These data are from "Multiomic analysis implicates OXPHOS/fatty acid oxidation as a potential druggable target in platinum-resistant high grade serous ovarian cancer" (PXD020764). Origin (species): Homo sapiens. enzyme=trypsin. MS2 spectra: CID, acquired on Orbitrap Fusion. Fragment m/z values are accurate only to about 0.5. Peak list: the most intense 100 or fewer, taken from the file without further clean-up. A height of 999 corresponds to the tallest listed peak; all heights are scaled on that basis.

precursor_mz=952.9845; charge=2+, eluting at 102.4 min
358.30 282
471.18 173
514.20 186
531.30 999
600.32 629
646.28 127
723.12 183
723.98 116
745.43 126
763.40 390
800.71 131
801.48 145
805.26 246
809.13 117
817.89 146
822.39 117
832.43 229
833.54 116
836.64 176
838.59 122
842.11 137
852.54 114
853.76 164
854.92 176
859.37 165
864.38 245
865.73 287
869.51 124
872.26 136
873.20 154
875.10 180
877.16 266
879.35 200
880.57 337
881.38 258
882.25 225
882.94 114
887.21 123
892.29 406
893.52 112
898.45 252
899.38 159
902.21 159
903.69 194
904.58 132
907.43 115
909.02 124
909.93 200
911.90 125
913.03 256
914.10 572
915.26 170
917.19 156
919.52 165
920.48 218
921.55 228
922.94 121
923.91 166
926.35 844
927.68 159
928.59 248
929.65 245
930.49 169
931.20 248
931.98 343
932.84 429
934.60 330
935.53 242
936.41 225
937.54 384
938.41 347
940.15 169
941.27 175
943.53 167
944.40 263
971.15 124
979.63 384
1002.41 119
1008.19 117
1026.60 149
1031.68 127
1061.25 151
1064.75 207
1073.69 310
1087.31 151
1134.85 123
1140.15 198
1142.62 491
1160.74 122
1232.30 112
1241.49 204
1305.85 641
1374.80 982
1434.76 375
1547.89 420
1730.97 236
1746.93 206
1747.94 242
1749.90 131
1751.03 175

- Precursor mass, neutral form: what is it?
  Neutral mass = 2 × (m/z − 1.00728) = 1903.954 Da.

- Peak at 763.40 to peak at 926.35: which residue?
  With a residue mass of 163.06, tyrosine (Y) matches the gap of 162.95.

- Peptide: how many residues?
  13 residues in total.

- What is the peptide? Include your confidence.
  [TMT6plex]-QIEYYFSVDNLER
Assignment confidence: 0.99

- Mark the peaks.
  531.30 = y4 | 646.28 = y5 | 832.43 = y7 | 979.63 = y8 | 1142.62 = y9 | 1305.85 = y10 | 1434.76 = y11 | 1547.89 = y12 | 358.30 = b1 | 600.32 = b3 | 763.40 = b4 | 926.35 = b5 | 1073.69 = b6 | 1160.74 = b7 | 1374.80 = b9 | 1730.97 = b12 | 745.43 = y6 or b4-H2O | 944.40 = p-H2O²⁺ | 833.54 = y7+i

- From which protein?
  La-related protein 1 (LARP1, Q6PKG0), residues 410 to 422.

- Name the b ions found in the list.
  b1, b3, b4, b5, b6, b7, b9 and b12.

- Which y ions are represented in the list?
  y4, y5, y7, y8, y9, y10, y11 and y12.

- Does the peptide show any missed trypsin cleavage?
  No missed cleavages.